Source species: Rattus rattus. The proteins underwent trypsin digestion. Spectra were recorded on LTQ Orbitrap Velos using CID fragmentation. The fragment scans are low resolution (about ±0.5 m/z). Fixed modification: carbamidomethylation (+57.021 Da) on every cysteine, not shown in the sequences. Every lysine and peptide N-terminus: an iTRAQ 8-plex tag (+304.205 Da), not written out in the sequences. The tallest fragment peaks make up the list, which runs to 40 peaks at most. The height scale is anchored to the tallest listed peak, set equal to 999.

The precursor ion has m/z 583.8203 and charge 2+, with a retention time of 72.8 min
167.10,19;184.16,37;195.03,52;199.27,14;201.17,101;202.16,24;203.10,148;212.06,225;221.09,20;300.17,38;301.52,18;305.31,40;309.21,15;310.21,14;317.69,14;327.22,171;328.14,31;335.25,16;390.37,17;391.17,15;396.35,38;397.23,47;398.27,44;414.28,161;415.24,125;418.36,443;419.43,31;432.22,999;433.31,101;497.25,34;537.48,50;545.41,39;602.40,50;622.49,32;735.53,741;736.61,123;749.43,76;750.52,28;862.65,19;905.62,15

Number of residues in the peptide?
It has 8 residues.

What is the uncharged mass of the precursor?
Neutral mass: 1165.626 Da; formula: (m/z − 1.00728) × 2.

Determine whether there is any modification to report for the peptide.
None to report.

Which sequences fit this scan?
{"LFGLPNDS": 0.99}

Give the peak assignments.
203.10: y2-H2O; 221.09: y2; 335.25: y3; 390.37: a1; 414.28: y4-H2O; 418.36: b1; 419.43: b1 isotope; 432.22: y4; 433.31: y4 isotope; 537.48: a2; 545.41: y5; 602.40: y6; 622.49: b3; 735.53: b4; 736.61: b4 isotope; 749.43: y7; 750.52: y7 isotope

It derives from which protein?
THO complex subunit 3 (Thoc3, A0ABZ3NNN9, Rattus norvegicus), residues 390 to 397.